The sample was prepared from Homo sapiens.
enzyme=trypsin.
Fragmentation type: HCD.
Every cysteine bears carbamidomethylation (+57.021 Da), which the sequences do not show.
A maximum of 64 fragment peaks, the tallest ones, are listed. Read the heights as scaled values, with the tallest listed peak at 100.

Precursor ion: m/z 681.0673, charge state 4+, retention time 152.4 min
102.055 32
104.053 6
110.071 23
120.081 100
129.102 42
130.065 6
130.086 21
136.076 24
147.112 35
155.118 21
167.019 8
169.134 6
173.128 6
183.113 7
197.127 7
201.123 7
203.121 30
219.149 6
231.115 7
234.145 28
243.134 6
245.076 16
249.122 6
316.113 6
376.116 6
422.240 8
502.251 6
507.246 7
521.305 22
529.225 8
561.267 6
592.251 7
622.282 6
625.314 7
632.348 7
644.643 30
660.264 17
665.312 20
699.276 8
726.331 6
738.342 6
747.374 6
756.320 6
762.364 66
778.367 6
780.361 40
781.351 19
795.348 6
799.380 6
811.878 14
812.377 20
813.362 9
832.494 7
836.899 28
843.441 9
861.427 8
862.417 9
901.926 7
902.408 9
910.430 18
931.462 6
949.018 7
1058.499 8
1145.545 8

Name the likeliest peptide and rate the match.
VMDEANLEFLNNGEHFVPSAGTDSK (0.99)

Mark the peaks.
120.081: Imm-F; 762.364: y8+; 129.102: y1-H2O+; 780.361: y15++; 147.112: y1+; 102.055: Imm-E; 203.121: a2+; 836.899: y16++; 234.145: y2+; 110.071: Imm-H; 130.086: y1-NH3+; 665.312: y7+; 910.430: y17++; 660.264: b6+; 245.076: internal DE; 902.408: b8+; 861.427: y9+; 529.225: internal PSAGTD; 1145.545: y11+; 231.115: b2+; 507.246: y5+; 197.127: internal VP; 901.926: y17-NH3++; 104.053: Imm-M; 316.113: internal DEA; 376.116: internal MDE; 243.134: internal LE; 169.134: internal VP-CO; 756.320: b7-NH3+

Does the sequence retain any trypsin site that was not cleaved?
No, none.

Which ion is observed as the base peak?
m/z 120.081 is labelled Imm-F, which refers to the immonium ion of phenylalanine.

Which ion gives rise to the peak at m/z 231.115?
Assignment for m/z 231.115: b2+, i.e. the first 2 residues (VM), charge 1+.

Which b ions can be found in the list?
b2, b6 and b8.